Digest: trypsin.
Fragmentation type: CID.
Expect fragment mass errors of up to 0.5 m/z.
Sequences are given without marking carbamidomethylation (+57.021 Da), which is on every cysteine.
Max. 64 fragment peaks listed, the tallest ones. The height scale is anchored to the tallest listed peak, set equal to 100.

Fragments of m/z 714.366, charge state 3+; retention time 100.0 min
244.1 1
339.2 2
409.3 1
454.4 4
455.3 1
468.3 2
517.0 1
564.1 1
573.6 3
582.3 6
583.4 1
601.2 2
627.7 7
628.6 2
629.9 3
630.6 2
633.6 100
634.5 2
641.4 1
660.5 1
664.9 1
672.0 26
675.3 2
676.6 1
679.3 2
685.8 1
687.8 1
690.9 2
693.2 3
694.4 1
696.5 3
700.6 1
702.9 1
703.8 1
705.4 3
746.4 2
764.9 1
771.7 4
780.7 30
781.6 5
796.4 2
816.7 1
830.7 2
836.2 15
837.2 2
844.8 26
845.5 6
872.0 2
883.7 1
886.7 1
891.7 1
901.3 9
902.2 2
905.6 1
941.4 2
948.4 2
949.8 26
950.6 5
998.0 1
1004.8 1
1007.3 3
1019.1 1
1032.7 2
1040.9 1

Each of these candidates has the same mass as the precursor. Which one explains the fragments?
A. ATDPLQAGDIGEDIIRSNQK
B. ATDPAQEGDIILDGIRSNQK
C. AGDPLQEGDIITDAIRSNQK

Answer C: AGDPLQEGDIITDAIRSNQK. Ion types: b and y; matched: 2 for A, 2 for B and 16 for C.

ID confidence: high, 99%
Ion assignments: b5+ at 454.4, b5+ M+1 at 455.3, y10++ at 573.6, b6+ at 582.3, b6+ M+1 at 583.4, y16+++ at 601.2, y11++ at 629.9, y17+++ at 633.6, y18+++ at 672.0, b7-H2O+ at 693.2, b7-H2O+ M+1 at 694.4, y14++ at 780.7, y15++ at 844.8, y16++ at 901.3, y17++ at 949.8, y18++ at 1007.3